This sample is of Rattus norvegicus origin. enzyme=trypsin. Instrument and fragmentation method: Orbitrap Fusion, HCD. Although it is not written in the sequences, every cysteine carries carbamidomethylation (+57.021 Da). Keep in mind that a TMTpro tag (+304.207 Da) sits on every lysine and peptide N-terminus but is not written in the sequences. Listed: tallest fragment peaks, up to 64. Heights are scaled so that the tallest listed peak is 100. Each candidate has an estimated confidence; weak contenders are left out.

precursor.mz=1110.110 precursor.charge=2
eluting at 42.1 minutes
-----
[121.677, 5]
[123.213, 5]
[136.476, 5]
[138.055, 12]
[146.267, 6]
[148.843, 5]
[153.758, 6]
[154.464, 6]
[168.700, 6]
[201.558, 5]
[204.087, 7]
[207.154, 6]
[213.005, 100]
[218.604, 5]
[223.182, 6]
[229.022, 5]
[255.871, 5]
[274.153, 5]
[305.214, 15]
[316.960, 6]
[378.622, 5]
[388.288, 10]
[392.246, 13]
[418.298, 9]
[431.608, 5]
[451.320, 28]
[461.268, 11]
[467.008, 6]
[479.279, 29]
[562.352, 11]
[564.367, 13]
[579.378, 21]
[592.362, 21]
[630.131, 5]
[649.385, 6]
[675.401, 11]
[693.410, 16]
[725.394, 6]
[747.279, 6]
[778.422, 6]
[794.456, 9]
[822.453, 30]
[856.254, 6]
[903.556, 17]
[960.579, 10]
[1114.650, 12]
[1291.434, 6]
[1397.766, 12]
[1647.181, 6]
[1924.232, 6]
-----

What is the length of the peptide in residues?
Residues: 16.

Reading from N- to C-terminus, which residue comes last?
Lysine [K].

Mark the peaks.
451.320 y1 +K; 579.378 y2 +Q; 903.556 y5 +PNI; 960.579 y6 +G; 1114.650 y8 +PG; 1397.766 y11 +PEG; 392.246 b1 +S; 479.279 b2 +S; 592.362 b3 +I; 693.410 b4 +T; 822.453 b5 +E; 562.352 y2-17; 461.268 b2-18; 675.401 b4-18; 564.367 a3; 794.456 a5; 305.214 intact tag

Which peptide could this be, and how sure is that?
SSITEPEGPGGPNIQK - near certain, 99%